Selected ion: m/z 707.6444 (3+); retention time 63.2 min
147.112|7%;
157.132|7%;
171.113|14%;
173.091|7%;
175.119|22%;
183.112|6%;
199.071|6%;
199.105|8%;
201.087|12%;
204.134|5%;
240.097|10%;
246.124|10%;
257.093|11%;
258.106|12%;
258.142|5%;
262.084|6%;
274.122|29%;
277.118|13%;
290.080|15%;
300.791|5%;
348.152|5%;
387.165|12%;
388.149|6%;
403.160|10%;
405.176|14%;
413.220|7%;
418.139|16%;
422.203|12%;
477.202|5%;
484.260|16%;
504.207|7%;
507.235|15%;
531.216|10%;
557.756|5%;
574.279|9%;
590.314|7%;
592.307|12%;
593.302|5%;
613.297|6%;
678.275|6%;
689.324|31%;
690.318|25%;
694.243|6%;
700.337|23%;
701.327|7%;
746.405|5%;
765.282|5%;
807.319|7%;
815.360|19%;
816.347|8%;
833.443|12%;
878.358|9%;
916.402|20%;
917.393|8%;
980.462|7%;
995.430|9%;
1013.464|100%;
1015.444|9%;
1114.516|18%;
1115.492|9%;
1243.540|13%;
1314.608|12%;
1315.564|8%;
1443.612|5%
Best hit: IC[Carbamidomethyl]EQFEAETPTDSEATHR
ID confidence: 0.99
Could also be: n/a
Modifications: carbamidomethylation on C2; Error: -0.1 ppm; Cleavages seen: 15 of 17
Marked peaks: internal-TP-CO = 171.113, internal-AT = 173.091, y1 = 175.119, internal-TP = 199.105, internal-EA = 201.087, internal-EQ-H2O = 240.097, a2 = 246.124, internal-EQ = 258.106, internal-C[Carbamidomethyl]E-CO = 262.084, b2 = 274.122, internal-FE = 277.118, internal-C[Carbamidomethyl]E = 290.080, internal-FEA = 348.152, internal-EQF-H2O = 387.165, b3 = 403.160, internal-EQF = 405.176, y3 = 413.220, internal-C[Carbamidomethyl]EQ = 418.139, y4 = 484.260, y9++ = 507.235, b4 = 531.216, y10++ = 557.756, y5 = 613.297, b5 = 678.275, y6 = 700.337, b6 = 807.319, y7 = 815.360, b7 = 878.358, y8 = 916.402, y17-H2O++ = 995.430, y9 = 1013.464, y10 = 1114.516, y11 = 1243.540, y12 = 1314.608, y13 = 1443.612

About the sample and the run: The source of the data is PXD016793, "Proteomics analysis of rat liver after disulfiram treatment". This one is from Rattus norvegicus. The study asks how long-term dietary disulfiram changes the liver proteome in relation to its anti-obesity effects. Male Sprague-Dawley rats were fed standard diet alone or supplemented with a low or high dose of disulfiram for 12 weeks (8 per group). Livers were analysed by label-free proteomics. Conditions of this sample: strain: Sprague-Dawley; material: liver; treatment: disulfiram; dose: 100 mg/kg body weight; medium: standard diet; time: 12 weeks. Cleaved with trypsin. Spectra were recorded on Q Exactive using HCD fragmentation.